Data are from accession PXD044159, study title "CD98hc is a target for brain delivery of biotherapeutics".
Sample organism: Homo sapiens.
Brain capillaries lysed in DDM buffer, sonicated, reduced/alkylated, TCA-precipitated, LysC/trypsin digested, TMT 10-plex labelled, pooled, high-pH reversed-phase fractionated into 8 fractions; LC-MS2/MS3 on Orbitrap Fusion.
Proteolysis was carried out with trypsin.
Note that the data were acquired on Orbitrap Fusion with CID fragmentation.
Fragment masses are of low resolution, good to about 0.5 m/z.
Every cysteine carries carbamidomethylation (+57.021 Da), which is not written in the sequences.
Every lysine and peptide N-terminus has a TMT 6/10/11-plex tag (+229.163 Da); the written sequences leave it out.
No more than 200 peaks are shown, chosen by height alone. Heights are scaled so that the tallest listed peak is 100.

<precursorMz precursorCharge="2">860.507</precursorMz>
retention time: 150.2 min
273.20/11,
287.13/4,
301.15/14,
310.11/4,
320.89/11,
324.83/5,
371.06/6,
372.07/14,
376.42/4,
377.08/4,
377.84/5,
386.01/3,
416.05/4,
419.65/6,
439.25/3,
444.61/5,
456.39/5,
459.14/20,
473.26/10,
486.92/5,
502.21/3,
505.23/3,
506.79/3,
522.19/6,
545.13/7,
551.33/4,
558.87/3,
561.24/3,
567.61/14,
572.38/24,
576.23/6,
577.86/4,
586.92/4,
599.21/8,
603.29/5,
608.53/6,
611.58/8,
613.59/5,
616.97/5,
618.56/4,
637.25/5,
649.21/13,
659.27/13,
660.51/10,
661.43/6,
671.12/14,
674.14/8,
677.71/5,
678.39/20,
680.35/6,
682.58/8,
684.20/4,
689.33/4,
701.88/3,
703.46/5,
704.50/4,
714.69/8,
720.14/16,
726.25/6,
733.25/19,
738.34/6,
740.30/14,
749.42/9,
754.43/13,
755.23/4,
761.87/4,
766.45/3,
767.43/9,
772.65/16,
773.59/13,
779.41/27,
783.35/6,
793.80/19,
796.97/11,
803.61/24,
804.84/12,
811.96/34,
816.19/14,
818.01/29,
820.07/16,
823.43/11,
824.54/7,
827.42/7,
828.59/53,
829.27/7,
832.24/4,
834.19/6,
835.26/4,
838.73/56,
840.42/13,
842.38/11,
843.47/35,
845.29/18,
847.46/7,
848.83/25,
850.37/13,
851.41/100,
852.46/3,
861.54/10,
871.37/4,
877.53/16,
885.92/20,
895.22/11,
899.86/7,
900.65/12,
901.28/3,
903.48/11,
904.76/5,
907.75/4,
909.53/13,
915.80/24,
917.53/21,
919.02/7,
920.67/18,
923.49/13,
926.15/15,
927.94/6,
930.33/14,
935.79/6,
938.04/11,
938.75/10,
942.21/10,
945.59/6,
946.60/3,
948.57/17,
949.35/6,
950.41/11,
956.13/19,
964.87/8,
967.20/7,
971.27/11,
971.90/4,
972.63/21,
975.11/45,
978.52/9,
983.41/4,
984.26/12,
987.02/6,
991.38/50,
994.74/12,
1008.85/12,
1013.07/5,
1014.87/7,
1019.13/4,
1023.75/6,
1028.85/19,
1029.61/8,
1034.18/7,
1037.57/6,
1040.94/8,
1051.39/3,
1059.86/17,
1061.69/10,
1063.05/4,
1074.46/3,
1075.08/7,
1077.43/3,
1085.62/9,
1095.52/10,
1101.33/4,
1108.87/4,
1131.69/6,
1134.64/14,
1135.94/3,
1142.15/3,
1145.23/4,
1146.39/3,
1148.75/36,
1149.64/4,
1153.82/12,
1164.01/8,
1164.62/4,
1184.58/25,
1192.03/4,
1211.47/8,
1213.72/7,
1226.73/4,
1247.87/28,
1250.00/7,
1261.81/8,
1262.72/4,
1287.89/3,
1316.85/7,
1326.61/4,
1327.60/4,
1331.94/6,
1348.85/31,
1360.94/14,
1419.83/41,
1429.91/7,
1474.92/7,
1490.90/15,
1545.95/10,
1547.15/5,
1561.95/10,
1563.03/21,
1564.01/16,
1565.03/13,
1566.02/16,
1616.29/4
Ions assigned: [(273.20, "a1"), (301.15, "b1"), (372.07, "b2"), (459.14, "b3"), (473.26, "y4"), (572.38, "b4"), (659.27, "b5"), (749.42, "y6"), (754.43, "b6-H2O"), (772.65, "b6"), (843.47, "b7"), (851.41, "parent-H2O²⁺"), (877.53, "y7"), (948.57, "y8"), (1061.69, "y9"), (1131.69, "y10-NH3"), (1134.64, "b9"), (1148.75, "y10"), (1149.64, "y10 M+1"), (1247.87, "b10"), (1261.81, "y11"), (1262.72, "y11 M+1"), (1348.85, "y12"), (1360.94, "b11"), (1419.83, "y13"), (1474.92, "b12"), (1545.95, "b13")]
Plausible peptides:
1. AASISLAQYLINAR	highly likely
Modified residues: only the fixed ones | Formula: C74[13C]4H131N20[15N]O22 | Monoisotopic mass: 1718.9882 Da | Bond coverage: 13 of 13 | Protein: Poly(rC)-binding protein 1 (PCBP1, Q15365) | Residues: 333-346 | Organism: Homo sapiens | Precursor neutral mass: 1718.999 Da | Cleavage: one end was not made by the enzyme